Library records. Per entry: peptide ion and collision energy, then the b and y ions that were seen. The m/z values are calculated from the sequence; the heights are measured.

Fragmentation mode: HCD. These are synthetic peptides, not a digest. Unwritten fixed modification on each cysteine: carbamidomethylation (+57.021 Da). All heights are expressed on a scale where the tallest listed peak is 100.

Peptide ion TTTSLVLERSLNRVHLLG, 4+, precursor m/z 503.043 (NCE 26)
(189.12,23) y2,
(203.10,36) b2,
(502.64,36) y13³⁺,
(540.33,29) y14³⁺,
(569.34,28) y15³⁺,
(603.02,100) y16³⁺,
(636.71,15) y17³⁺,
(703.91,31) y12²⁺,
(716.42,4) b7,
(753.45,54) y13²⁺,
(809.99,57) y14²⁺,
(853.51,26) y15²⁺,
(854.48,12) b15²⁺

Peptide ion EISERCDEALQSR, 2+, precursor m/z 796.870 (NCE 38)
(175.12,65) y1,
(243.13,21) b2,
(262.15,27) y2,
(330.17,5) b3,
(390.21,26) y3,
(503.29,26) y4,
(510.21,4) b8²⁺,
(545.73,4) b9²⁺,
(567.77,49) y9²⁺,
(574.33,65) y5,
(615.31,18) b5,
(632.29,9) y10²⁺,
(675.81,14) y11²⁺,
(703.37,100) y6,
(732.35,66) y12²⁺,
(775.34,5) b6,
(818.40,46) y7,
(890.37,88) b7,
(978.43,79) y8,
(1019.41,46) b8,
(1090.45,55) b9,
(1203.53,44) b10,
(1331.59,14) b11,
(1418.62,9) b12

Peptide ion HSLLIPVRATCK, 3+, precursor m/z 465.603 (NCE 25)
(147.11,12) y1,
(225.10,36) b2,
(307.14,3) y2,
(338.18,8) b3,
(408.19,2) y3,
(416.23,41) y7²⁺,
(451.27,36) b4,
(458.79,3) b8²⁺,
(472.77,16) y8²⁺,
(479.23,2) y4,
(494.31,2) b9²⁺,
(529.31,18) y9²⁺,
(544.83,5) b10²⁺,
(564.35,18) b5,
(585.85,63) y10²⁺,
(624.85,22) b11²⁺,
(629.37,100) y11²⁺,
(831.45,64) y7,
(944.53,7) y8,
(1057.62,2) y9

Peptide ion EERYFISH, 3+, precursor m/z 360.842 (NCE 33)
(156.08,100) y1,
(243.11,64) y2,
(356.19,16) y3,
(411.72,2) y6²⁺,
(415.19,4) b3,
(503.26,3) y4,
(578.26,2) b4,
(725.33,1) b5

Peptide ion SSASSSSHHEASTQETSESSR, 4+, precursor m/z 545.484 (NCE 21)
(175.07,9) b2,
(262.15,4) y2,
(283.13,19) y5²⁺,
(333.66,26) y6²⁺,
(349.18,36) y3,
(398.18,6) y7²⁺,
(462.20,16) b14³⁺,
(478.23,47) y4,
(505.21,25) b15³⁺,
(538.89,37) b16³⁺,
(565.26,100) y5,
(628.76,14) b13²⁺,
(639.93,4) b19³⁺,
(666.31,44) y6,
(668.95,8) y19³⁺,
(692.79,50) b14²⁺,
(757.31,96) b15²⁺,
(795.35,18) y7,
(807.83,17) b16²⁺

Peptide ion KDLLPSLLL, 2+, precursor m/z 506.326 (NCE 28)
(132.10,24) y1,
(244.13,5) b2,
(245.19,20) y2,
(284.18,1) b5²⁺,
(327.69,1) b6²⁺,
(357.21,4) b3,
(358.27,1) y3,
(384.24,1) b7²⁺,
(440.78,1) b8²⁺,
(470.30,16) b4,
(542.35,12) y5,
(567.35,1) b5,
(654.38,21) b6,
(767.47,100) b7,
(880.55,32) b8

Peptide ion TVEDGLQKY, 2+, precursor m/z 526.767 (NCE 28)
(182.08,7) y1,
(201.12,54) b2,
(310.18,17) y2,
(330.17,4) b3,
(426.71,1) y7²⁺,
(438.23,7) y3,
(445.19,2) b4,
(476.24,2) y8²⁺,
(502.21,1) b5,
(551.32,2) y4,
(608.34,14) y5,
(615.30,2) b6,
(723.37,19) y6,
(743.36,2) b7,
(852.41,100) y7,
(871.45,1) b8,
(951.48,4) y8

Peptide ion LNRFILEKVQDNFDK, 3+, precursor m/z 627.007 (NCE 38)
(147.11,71) y1,
(192.62,1) b3²⁺,
(228.13,26) b2,
(262.14,63) y2,
(266.16,5) b4²⁺,
(322.70,3) b5²⁺,
(379.24,1) b6²⁺,
(384.24,52) b3,
(409.21,32) y3,
(433.21,1) y7²⁺,
(497.25,12) y8²⁺,
(507.81,5) b8²⁺,
(523.25,42) y4,
(531.30,56) b4,
(557.34,30) b9²⁺,
(618.32,2) y10²⁺,
(621.37,5) b10²⁺,
(638.28,35) y5,
(644.39,92) b5,
(678.89,11) b11²⁺,
(735.91,6) b12²⁺,
(757.47,64) b6,
(766.34,38) y6,
(865.41,40) y7,
(866.95,2) b14²⁺,
(886.51,100) b7,
(993.50,9) y8,
(1014.61,35) b8,
(1113.68,5) b9,
(1122.54,5) y9,
(1235.63,1) y10